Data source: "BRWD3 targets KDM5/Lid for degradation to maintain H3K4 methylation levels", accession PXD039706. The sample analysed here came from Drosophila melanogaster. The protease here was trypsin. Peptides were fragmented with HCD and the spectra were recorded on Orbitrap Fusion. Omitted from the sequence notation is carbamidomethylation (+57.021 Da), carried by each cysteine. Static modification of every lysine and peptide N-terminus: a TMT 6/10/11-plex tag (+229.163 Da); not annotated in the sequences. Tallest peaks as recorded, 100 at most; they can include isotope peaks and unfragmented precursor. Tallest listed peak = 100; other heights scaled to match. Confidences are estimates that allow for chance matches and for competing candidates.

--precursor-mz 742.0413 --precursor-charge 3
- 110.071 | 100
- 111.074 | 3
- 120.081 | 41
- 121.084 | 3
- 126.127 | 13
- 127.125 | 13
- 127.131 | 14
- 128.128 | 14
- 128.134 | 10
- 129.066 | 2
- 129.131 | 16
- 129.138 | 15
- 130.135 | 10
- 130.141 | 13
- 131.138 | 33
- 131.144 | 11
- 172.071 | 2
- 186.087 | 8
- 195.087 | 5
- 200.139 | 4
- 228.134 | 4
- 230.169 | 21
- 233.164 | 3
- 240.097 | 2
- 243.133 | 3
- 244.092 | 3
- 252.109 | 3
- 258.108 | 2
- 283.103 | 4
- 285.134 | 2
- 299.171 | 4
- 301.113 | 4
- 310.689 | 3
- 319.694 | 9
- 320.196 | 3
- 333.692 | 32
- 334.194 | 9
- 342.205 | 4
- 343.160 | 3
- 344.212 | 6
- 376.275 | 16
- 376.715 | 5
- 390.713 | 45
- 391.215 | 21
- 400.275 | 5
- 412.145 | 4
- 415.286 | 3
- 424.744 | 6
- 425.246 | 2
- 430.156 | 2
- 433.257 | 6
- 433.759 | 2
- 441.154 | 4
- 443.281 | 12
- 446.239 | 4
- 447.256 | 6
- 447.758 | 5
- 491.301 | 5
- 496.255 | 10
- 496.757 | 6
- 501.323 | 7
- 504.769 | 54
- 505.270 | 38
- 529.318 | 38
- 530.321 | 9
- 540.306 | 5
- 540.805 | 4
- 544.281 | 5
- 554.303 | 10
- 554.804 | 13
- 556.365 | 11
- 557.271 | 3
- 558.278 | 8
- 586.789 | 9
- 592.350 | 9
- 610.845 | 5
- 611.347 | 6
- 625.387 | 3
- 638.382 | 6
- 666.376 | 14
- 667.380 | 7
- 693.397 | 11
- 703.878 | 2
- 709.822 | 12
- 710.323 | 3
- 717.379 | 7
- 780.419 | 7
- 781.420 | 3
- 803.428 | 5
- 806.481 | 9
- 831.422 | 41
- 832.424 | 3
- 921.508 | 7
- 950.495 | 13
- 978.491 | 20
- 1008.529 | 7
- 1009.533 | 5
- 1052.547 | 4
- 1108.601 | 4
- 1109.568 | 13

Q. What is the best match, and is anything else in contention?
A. NVLCN(deam)FHGMDLTTDK, probability 0.99

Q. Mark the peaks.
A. 110.071 [Imm-H], 111.074 [Imm-H isotope], 120.081 [Imm-F], 121.084 [Imm-F isotope], 126.127 [reporter ion], 127.125 [reporter ion], 127.131 [reporter ion], 128.128 [reporter ion], 128.134 [reporter ion], 129.131 [reporter ion], 129.138 [reporter ion], 130.135 [reporter ion], 130.141 [reporter ion], 131.138 [reporter ion], 131.144 [reporter ion], 195.087 [int(HG)], 230.169 [tag ion], 285.134 [int(FH)], 344.212 [b1], 376.275 [y1], 415.286 [a2], 441.154 [int(HGMD)], 443.281 [b2], 491.301 [y2], 556.365 [b3], 558.278 [b7^2+], 586.789 [b8^2+], 592.350 [y3], 693.397 [y4], 709.822 [b10^2+], 710.323 [b10^2+ isotope], 803.428 [a5], 806.481 [y5], 831.422 [b5], 832.424 [b5 isotope], 921.508 [y6], 950.495 [a6], 978.491 [b6], 1052.547 [y7], 1109.568 [y8]

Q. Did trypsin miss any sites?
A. No, none.